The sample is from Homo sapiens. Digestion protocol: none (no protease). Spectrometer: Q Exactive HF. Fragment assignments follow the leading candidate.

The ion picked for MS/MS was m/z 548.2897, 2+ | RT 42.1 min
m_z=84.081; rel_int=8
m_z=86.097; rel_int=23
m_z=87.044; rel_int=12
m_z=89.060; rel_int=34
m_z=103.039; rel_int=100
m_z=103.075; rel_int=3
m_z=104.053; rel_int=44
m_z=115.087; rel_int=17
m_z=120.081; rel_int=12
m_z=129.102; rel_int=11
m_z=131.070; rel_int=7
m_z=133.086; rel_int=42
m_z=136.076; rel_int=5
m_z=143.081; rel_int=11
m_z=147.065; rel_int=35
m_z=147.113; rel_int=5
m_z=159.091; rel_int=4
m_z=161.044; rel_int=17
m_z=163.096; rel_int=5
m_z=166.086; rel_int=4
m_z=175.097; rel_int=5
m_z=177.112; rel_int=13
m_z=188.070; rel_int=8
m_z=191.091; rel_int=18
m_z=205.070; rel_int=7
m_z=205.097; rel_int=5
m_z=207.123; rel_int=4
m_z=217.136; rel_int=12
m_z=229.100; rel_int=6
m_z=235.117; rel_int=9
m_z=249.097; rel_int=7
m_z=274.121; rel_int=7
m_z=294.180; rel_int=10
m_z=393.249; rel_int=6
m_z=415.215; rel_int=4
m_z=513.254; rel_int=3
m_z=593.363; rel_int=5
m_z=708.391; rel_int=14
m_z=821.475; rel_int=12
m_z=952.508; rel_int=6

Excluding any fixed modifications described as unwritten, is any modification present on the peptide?
Yes (cyclisation to pyroglutamate on the N-terminus).

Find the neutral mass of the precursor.
Neutral mass: 1094.565 Da; formula: (m/z − 1.00728) × 2.

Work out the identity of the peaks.
86.097 -> imm. L/I, 708.391 -> y6, 120.081 -> imm. F, 821.475 -> y7, 129.102 -> y1-H2O, 294.180 -> y2, 84.081 -> imm. K-NH3, 393.249 -> y3, 136.076 -> imm. Y, 147.113 -> y1, 593.363 -> y5

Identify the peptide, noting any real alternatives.
(-17.03)-QYLDISVFK
P(correct): 0.99
Other possibilities: none

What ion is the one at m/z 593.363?
What appears at m/z 593.363 is y5, namely the last 5 residues (ISVFK), charge 1+.

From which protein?
Toll-like receptor 1 (TLR1, Q15399), residues 82 to 90.

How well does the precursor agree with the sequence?
Expected m/z 548.2897; deviation 0.0 ppm.